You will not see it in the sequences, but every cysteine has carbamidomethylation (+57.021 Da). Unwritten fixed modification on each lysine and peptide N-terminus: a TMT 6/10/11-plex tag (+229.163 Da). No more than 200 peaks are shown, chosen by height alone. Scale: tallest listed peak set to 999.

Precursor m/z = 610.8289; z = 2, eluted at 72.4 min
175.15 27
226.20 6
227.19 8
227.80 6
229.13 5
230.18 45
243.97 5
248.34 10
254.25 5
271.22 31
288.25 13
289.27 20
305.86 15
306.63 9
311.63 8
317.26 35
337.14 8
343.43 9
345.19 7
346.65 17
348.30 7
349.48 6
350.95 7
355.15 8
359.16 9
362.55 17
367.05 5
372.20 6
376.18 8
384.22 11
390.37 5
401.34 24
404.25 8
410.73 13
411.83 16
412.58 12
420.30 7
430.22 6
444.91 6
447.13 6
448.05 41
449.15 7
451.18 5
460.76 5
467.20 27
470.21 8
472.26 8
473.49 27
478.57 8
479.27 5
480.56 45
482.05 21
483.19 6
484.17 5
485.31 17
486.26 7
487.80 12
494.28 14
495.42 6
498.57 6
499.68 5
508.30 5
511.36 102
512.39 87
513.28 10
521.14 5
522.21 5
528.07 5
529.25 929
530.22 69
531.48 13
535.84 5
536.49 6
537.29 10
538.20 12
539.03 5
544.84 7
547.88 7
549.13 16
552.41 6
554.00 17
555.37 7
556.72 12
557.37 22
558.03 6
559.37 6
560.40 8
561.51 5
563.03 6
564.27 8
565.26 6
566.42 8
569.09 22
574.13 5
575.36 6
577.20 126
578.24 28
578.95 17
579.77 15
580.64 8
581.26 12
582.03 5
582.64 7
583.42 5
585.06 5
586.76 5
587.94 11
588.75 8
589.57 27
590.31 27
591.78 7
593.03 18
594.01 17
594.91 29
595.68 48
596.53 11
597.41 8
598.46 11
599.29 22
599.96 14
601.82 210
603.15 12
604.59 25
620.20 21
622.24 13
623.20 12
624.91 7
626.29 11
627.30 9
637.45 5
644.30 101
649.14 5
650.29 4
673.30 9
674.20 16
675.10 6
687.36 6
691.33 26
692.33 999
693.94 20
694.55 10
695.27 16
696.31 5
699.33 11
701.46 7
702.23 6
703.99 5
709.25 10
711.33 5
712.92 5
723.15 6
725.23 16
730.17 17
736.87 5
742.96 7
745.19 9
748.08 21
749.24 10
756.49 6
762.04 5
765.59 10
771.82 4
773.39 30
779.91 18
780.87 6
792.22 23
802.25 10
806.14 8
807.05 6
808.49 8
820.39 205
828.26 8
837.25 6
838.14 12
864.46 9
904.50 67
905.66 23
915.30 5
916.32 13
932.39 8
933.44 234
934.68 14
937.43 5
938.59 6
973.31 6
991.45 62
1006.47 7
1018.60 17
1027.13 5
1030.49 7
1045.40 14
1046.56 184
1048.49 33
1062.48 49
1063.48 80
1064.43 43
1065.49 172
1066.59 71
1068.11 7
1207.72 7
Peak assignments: 175.15 -> y(1) | 401.34 -> y(3) | 529.25 -> y(4) | 644.30 -> y(5) | 773.39 -> y(6) | 904.50 -> y(7) | 317.26 -> b(1) | 577.20 -> b(3) | 692.33 -> b(4) | 820.39 -> b(5) | 933.44 -> b(6) | 1046.56 -> b(7) | 271.22 -> y(2)-NH3 | 511.36 -> y(4)-H2O | 601.82 -> precursor-H2O 2+ | 530.22 -> y(4) iso1 | 578.24 -> b(3) iso1 | 905.66 -> y(7) iso1
Shortlist:
  SMEDQLIR 0.99
Explained intensity: 58%
Bonds covered: 7 of 7
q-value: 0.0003
Protein match: Dynein heavy chain 8 (PAPYR_5947, A0ABQ8ULL9)
Organism: Paratrimastix pyriformis
Measured neutral mass: 1219.643 Da
Order taken from the database: none

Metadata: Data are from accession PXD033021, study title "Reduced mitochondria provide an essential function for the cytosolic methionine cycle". The sample analysed here came from Paratrimastix pyriformis. Conditions of this sample: material: cells; tmt channels: differential centrifugation subcellular fractions (LOPIT). Digestion: trypsin. Mass spectrometer: Orbitrap Fusion. Fragmentation method: CID. Low-resolution MS/MS; allow 0.5 m/z on fragment masses.